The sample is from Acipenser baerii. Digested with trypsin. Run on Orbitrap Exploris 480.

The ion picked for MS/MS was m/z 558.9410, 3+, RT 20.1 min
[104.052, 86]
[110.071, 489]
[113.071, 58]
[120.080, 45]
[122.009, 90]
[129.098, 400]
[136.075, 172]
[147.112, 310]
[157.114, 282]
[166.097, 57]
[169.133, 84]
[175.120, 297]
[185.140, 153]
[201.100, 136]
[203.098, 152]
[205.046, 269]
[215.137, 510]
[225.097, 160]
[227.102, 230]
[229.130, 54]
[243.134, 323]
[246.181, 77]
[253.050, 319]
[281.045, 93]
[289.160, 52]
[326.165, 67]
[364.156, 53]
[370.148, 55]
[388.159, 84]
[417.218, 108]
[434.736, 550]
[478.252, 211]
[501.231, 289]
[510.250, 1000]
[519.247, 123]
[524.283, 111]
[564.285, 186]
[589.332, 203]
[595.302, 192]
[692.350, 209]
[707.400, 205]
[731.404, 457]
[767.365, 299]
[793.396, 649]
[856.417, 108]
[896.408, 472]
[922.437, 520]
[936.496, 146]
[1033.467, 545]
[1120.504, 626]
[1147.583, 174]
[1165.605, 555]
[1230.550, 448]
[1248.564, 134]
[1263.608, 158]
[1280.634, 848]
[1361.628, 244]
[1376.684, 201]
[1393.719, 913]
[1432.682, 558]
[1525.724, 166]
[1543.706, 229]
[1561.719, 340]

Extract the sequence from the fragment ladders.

Precursor m/z 558.9410 at 3+ works out to 1673.801 Da neutral mass.

The y-ion series, read from the C-terminus, with a start of 19.018 (water plus a proton):
y1 175.120: +156.102 = R
y? 524.283: +349.163 = a gap (residues unknown)
y? 767.365: +243.082 = possibly D + Q, or E + N, or G + W (order not shown)
y? 896.408: +129.043 = E
y? 1033.467: +137.059 = H
y? 1120.504: +87.037 = S
y? 1248.564: +128.060 = Q
y? 1361.628: +113.064 = L/I
y? 1432.682: +71.054 = A
y? 1561.719: +129.037 = E
Interval from the last y ion to the full peptide (MH+): 113.09 = L/I

Partial sequence: LEALQSHE{243.082}{349.163}R. Mass does not tell L from I, so L stands for either.

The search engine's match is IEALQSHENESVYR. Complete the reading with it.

- NE: calculated 243.086, observed 243.082
- SVY: calculated 349.164, observed 349.163
Total: 1673.801 Da calculated, 1673.801 Da from the precursor.

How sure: 0.99
What each peak is: 110.07: immonium H, 136.08: immonium Y, 175.12: y1, 215.14: a2, 243.13: b2, 524.28: y4, 767.37: y6, 896.41: y7, 1033.47: y8, 1120.50: y9, 1230.55: y10-H2O, 1248.56: y10, 1361.63: y11, 1432.68: y12, 1543.71: y13-H2O, 1561.72: y13
Looks chimeric with: VPETQFQNR, charge 2, m/z 559.78; its peaks: 289.16: y2, 417.22: y3, 564.29: y4, 692.35: y5, 793.40: y6, 922.44: y7